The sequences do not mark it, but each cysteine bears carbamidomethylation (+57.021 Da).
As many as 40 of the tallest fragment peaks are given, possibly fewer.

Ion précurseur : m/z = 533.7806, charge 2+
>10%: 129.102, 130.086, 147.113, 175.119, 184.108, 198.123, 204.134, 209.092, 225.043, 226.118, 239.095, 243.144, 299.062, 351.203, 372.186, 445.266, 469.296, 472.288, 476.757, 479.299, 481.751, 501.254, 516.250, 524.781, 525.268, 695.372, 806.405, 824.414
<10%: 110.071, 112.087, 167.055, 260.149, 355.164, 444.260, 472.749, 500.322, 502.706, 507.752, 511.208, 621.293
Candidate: NKETDKFGK
Est. probability: 99%
Mods: none | Formula: C46H75N13O16 | Theoretical neutral mass: 1065.5455 Da | Share of listed intensity explained: 55% | Cleavages seen: 7 of 8 | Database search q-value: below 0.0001 | Source protein: SEC7 domain-containing protein (AXG93_2637s1050, A0A176VEI4) | Observed mass: 1065.547 Da | Residues the ladder does not order: T4-D5
Peak labels:
129.102 y1-18
130.086 y1-17
147.113 y1
204.134 y2
226.118 b2-17
243.144 b2
351.203 y3
355.164 b3-17
372.186 b3
476.757 y8^2+
479.299 y4
525.268 precursor-17^2+
695.372 y6
806.405 y7-18
824.414 y7

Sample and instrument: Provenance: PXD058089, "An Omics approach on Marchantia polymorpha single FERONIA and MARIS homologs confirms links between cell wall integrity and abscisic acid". The sample comes from Marchantia polymorpha. Thalli with rhizoids ground, urea/DTT extraction, chloroform-methanol precipitation, trypsin digest; pooled library SCX StageTip fractionation; EASY-nLC 1200 C18 nanoLC, Q Exactive Plus, data-dependent Top15 HCD. Sample conditions: run type: fraction series; material: thallus with rhizoids; pooled conditions: Tak-1, Tak-2, Mpfer-1, Mpmri-1; extract: strong cation exchange fractionation; fraction: SCX fraction 8. Proteolysis: trypsin. Setup: Q Exactive Plus, HCD.